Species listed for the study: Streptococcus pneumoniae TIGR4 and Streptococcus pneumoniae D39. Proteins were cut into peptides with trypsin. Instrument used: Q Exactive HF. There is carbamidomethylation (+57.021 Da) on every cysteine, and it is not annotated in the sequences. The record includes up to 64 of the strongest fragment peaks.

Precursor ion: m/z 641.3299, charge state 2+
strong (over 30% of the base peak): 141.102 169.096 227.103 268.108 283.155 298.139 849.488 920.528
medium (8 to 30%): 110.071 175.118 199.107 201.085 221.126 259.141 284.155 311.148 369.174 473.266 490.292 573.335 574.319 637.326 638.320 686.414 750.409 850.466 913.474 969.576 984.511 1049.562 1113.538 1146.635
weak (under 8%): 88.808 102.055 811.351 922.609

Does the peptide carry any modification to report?
Yes, oxidation on M7.

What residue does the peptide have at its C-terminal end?
Arginine [R].

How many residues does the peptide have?
Residues: 11.

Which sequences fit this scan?
APEAYLM[Oxidation]TLTR, probability 0.99

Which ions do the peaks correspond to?
mz,ion
175.118,y1 +R
490.292,y4 +TLT
637.326,y5 +M[Oxidation]
750.409,y6 +L
913.474,y7 +Y
984.511,y8 +A
1113.538,y9 +E
169.096,b2 +AP
298.139,b3 +E
369.174,b4 +A
259.141,y2-NH3
473.266,y4-NH3
573.335,y5-CH4SO
686.414,y6-CH4SO
141.102,a2
102.055,imm. E

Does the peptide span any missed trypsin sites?
None were missed.

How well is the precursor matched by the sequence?
The error is +1.4 ppm, given a calculated m/z of 641.3290.

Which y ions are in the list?
y1, y4, y5, y6, y7, y8 and y9.

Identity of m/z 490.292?
m/z 490.292 is y4: the last 4 residues (TLTR), charge 1+.